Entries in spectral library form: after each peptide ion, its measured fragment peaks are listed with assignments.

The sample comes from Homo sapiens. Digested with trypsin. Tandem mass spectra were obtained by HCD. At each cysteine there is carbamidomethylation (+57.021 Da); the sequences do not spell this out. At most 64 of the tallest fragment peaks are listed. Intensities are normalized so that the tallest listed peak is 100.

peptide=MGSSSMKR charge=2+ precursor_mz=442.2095
100.682(3)
104.053(64) "M immonium"
110.071(5)
115.236(3)
129.102(10)
142.528(3)
159.299(3)
161.074(8) "a2"
175.119(26) "y1"
189.069(24) "b2"
214.081(3)
251.922(3)
258.092(4) "b3-H2O"
286.188(5) "y2-NH3"
303.214(5) "y2"
304.662(8) "y5^2"
316.157(3)
337.363(4)
344.761(3)
348.178(12) "y6^2"
357.996(4)
367.685(5) "y7-H2O^2"
367.801(11)
376.688(14) "y7^2"
381.111(3)
381.967(3)
385.812(35)
386.810(15)
391.681(3)
399.792(17)
400.790(6)
403.823(27)
421.832(26)
432.168(3)
434.252(7) "y3"
439.844(12)
459.814(15)
477.822(11)
521.284(22) "y4"
590.294(4)
608.319(31) "y5"
695.351(37) "y6"
734.363(11) "y7-H2O"
735.354(9)
741.544(3)
744.722(3)
752.371(100) "y7"
870.328(5)
Assignment confidence: 99%

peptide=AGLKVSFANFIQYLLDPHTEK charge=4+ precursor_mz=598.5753
120.081(72) "F immonium"
129.103(17) "y1-H2O"
133.086(21)
135.081(6)
136.076(20) "Y immonium"
146.118(10)
147.113(4) "y1"
177.004(11)
177.113(14) "b4-NH3^2"
199.181(4)
201.125(11)
233.166(5)
235.119(12) "int PH"
242.151(14) "b3"
244.093(4)
244.167(4)
247.109(6)
249.160(17) "int YL-CO"
258.280(21)
264.136(13) "int QY-CO"
272.296(4)
274.119(6)
277.123(7)
277.155(11) "int YL"
292.130(6) "int QY"
306.161(20) "y5^2"
315.167(4)
334.275(6)
343.160(5)
349.205(15)
377.203(15) "y3"
388.186(10)
405.215(15) "int IQY"
454.973(4)
469.314(6) "b5"
514.265(11) "y4"
518.290(16) "b10^2"
551.333(31)
552.322(15)
556.347(9) "b6"
558.292(5) "y9^2"
593.305(13) "y5-H2O"
611.319(100) "y5"
615.312(20)
647.347(5)
671.422(13)
703.419(23) "b7"
726.343(24) "y6"
742.462(12)
768.430(12) "b14-NH3^2"
769.428(12)
774.451(24) "b8"
808.467(5)
839.426(27) "y7"
855.542(13)
871.468(4) "b9-NH3"
888.497(44) "b9"
890.493(5)
952.526(19) "y8"
953.510(10)
1035.583(20)
1115.574(14) "y9"
1116.586(14) "y9 13C"
1982.870(5)
Assignment confidence: 99%

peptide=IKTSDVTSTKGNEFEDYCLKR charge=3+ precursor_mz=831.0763
129.102(100)
136.076(1) "Y immonium"
175.119(9) "y1"
197.165(3)
225.160(2) "b2-NH3"
242.186(22) "b2"
258.145(2)
281.196(1)
304.114(3) "int TSD"
343.234(7) "b3"
545.291(4) "b5"
576.332(1) "y4"
644.363(2) "b6"
681.351(1) "b13^2"
681.850(2) "b13^2 13C"
728.739(4)
739.393(8) "y5"
745.404(1) "b7"
750.681(3) "y19^3"
751.343(3)
773.034(1)
779.874(1) "y12^2"
782.381(1)
787.710(3)
793.381(14) "y20^3"
811.395(1)
819.064(1)
819.404(3) "b15^2"
825.073(9) "prec-H2O^3"
832.886(7)
838.419(1)
854.420(6) "y6"
873.907(2) "y14^2"
877.425(2)
915.935(1)
924.433(6) "y15^2"
924.934(10) "y15^2 13C"
964.963(1) "y16-H2O^2"
966.462(1)
973.968(7) "y16^2"
983.460(6) "y7"
1024.478(1)
1031.490(3) "y17^2"
1031.990(6) "y17^2 13C"
1033.201(3)
1066.983(1)
1075.005(9) "y18^2"
1075.494(15)
1108.507(1)
1116.525(6) "y19-H2O^2"
1117.018(11) "y19-NH3^2"
1125.520(46) "y19^2"
1126.022(69) "y19^2 13C"
1130.532(5) "y8"
1131.532(5) "y8 13C"
1143.603(1)
1189.553(2)
1259.572(1) "y9"
1260.559(3)
1373.622(1) "y10"
1430.637(8) "y11"
1431.633(9) "y11 13C"
1433.667(1)
1511.637(3)
Assignment confidence: 99%